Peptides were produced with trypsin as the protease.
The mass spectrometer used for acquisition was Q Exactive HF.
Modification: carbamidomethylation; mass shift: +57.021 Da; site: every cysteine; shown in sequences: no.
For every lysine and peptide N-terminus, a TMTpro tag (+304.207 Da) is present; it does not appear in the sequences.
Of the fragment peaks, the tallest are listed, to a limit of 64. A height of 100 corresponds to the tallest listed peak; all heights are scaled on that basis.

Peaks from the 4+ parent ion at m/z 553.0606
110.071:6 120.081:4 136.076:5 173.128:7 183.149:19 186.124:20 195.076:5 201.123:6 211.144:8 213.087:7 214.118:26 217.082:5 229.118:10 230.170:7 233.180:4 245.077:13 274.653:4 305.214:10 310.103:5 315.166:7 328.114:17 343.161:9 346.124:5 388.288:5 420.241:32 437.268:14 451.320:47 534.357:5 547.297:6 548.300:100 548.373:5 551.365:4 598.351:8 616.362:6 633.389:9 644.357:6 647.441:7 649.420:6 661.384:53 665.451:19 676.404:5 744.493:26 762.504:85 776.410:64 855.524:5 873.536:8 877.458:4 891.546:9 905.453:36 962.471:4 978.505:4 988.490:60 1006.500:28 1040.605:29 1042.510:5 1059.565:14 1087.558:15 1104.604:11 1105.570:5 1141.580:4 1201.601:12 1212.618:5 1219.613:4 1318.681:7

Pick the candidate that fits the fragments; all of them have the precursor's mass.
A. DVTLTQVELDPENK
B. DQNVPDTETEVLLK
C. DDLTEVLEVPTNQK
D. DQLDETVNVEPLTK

DQLDETVNVEPLTK, choice D. Compare the matched b and y ions: 2 for A, 3 for B, 3 for C and 13 for D.

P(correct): 0.99
Peak annotations: y1 = 451.320, y3 = 665.451, y4 = 762.504, y5 = 891.546, b1 = 420.241, b2 = 548.300, b3 = 661.384, b4 = 776.410, b5 = 905.453, b6 = 1006.500, b7 = 1105.570, b8 = 1219.613, b9 = 1318.681, y2-H2O = 534.357, y3-H2O = 647.441, y4-H2O = 744.493, y5-H2O = 873.536, y5-H2O++ = 437.268, b3-NH3 = 644.357, b6-H2O = 988.490, b7-H2O = 1087.558, b8-H2O = 1201.601, a3 = 633.389, a5 = 877.458, a6 = 978.505, TV-CO internal = 173.128, PL-CO internal = 183.149, VN-CO internal = 186.124, TV internal = 201.123, PL internal = 211.144, VN internal = 214.118, DE-CO internal = 217.082, LD internal = 229.118, DE internal = 245.077, TVN internal = 315.166, DET-H2O internal = 328.114, NVE internal = 343.161, DET internal = 346.124, intact tag = 305.214